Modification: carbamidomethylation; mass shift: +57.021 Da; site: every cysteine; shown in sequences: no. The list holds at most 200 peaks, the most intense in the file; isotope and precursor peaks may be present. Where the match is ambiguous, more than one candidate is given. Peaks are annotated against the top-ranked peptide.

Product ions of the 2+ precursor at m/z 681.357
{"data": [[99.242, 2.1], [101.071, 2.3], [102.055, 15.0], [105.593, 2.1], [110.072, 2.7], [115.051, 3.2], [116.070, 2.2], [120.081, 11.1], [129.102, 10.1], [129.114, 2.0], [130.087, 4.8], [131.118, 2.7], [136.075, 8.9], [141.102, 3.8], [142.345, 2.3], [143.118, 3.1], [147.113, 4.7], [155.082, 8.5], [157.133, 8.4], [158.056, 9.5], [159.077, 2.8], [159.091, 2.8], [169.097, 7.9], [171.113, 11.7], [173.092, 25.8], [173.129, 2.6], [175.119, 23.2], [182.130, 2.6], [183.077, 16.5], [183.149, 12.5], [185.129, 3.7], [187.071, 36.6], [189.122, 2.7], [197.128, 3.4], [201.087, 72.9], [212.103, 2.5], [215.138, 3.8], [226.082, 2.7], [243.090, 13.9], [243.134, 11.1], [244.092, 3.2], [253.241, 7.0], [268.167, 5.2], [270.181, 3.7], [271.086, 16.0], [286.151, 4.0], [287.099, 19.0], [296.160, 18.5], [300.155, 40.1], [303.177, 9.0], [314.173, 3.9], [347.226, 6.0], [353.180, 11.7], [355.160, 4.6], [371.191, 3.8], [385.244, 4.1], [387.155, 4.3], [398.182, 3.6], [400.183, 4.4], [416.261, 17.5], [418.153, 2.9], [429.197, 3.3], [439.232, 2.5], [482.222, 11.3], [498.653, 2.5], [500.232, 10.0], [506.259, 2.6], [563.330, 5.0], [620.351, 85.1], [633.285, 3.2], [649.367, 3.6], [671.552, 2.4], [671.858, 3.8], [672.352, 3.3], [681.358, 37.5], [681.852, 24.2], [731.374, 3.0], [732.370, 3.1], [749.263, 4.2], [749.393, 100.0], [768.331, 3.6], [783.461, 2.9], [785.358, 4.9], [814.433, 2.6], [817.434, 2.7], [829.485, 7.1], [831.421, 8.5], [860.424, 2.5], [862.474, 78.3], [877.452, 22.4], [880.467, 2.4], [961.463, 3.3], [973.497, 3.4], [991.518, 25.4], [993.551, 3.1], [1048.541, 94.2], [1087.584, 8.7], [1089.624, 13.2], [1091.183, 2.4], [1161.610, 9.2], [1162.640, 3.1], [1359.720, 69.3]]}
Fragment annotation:
y1 +R: 175.119
y2 +Q: 303.177
y3 +L: 416.261
y4 +F: 563.330
y5 +G: 620.351
y6 +E: 749.393
y7 +I: 862.474
y8 +E: 991.518
y9 +G: 1048.541
b2 +EA: 201.087
b3 +L: 314.173
b4 +G: 371.191
b5 +E: 500.232
y2-NH3: 286.151
y6-H2O: 731.374
y6-NH3: 732.370
y8-H2O: 973.497
b2-H2O: 183.077
b3-H2O: 296.160
b4-H2O: 353.180
b5-H2O: 482.222
a1: 102.055
a2: 173.092
precursor++: 681.358
internal LG-CO: 143.118
internal AL-CO: 157.133
internal GE-CO: 159.077
internal LG: 171.113
internal AL: 185.129
internal GE: 187.071
internal EI-CO: 215.138
internal EI: 243.134
internal LGE: 300.155
internal GEIE: 429.197
Imm-Q: 101.071
Imm-F: 120.081
Imm-R: 129.114
Best hit: EALGEIEGFLQR (99%)
Share of listed intensity explained: 66%
Protein match: C2 domain-containing protein (NEMVEDRAFT_v1g50268, A7SHC0)
Protein positions: 552-563
Protein's organism: Nematostella vectensis
Precursor neutral mass: 1360.699 Da
Order not fixed by the main ion series: E1-A2

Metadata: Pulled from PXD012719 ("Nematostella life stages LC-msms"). Organism(s): Nematostella vectensis. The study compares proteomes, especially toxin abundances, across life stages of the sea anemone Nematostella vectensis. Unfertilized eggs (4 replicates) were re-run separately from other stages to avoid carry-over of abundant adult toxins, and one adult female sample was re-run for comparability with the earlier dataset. Eggs dejellied with cysteine; lysis in 8 M urea/ammonium bicarbonate, DTT/iodoacetamide, trypsin digestion, C18 StageTip desalting; nanoUHPLC 180-min gradient on 50 cm PepMap C18, Q Exactive Plus, data-dependent top-15 HCD. Proteins were proteolysed with trypsin. Where isotope peaks gave a fragment's charge, it was converted to its singly charged m/z.